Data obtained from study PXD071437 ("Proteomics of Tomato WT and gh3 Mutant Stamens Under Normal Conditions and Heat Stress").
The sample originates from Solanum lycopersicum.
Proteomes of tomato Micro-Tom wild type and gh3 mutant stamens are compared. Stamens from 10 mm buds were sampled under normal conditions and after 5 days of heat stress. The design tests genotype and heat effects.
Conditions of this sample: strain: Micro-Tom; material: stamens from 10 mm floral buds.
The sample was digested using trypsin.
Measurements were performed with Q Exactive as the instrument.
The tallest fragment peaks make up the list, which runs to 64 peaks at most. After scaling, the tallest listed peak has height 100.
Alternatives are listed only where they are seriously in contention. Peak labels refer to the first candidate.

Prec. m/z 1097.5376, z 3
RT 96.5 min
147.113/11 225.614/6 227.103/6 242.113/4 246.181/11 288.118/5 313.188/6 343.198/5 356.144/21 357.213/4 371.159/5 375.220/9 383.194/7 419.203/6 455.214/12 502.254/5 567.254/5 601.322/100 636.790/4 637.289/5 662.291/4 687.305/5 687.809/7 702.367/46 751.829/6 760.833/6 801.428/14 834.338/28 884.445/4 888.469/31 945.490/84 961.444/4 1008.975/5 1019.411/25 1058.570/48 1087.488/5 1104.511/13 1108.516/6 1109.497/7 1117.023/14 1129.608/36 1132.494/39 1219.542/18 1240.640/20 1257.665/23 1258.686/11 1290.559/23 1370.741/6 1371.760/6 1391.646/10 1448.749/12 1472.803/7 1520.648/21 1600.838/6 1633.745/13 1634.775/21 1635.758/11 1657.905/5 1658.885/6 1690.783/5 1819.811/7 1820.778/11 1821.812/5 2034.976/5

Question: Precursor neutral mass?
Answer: Evaluating 3 × (m/z − 1.00728) gives 3289.591 Da.

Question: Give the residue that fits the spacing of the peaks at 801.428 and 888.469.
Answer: Subtraction gives 87.041, which matches the residue mass of serine (S) (87.032).

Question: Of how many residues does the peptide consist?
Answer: It contains 31 residues.

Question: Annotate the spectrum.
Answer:
mz,ion
147.11,y1
227.10,internal PE
246.18,y2
288.12,internal GET
313.19,internal LQA
343.20,internal TLQ
356.14,internal PEE
357.21,y3-H2O
375.22,y3
419.20,b3
455.21,internal PEEV
601.32,y5
636.79,b12-H2O^2+
637.29,b12-H2O^2+ 13C
662.29,b5
687.31,b13-H2O^2+
687.81,b13-NH3^2+
702.37,y6
751.83,b14-H2O^2+
760.83,b14^2+
801.43,y7
834.34,b7
888.47,y8
945.49,y9
1008.98,b19-NH3^2+
1019.41,b9
1058.57,y10
1104.51,a10
1108.52,b21-NH3^2+
1117.02,b21^2+
1129.61,y11
1132.49,b10
1219.54,b11
1240.64,y12-NH3
1257.67,y12
1290.56,b12
1370.74,y13
1520.65,b14
1600.84,y15
1633.75,b15
1690.78,b16
1819.81,b17

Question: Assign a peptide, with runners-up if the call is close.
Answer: RFDENGDGQISATELGETLQALGSVTPEEVK
Confidence: confident, 99%

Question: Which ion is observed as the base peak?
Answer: m/z 601.322 is labelled y5, which refers to the last 5 residues (PEEVK), charge 1+.

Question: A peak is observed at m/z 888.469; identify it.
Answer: The ion y8 gives the peak at m/z 888.469; it corresponds to the last 8 residues (SVTPEEVK), charge 1+.

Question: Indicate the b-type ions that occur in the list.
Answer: b3, b5, b7, b9, b10, b11, b12, b14, b15, b16, b17 and b21.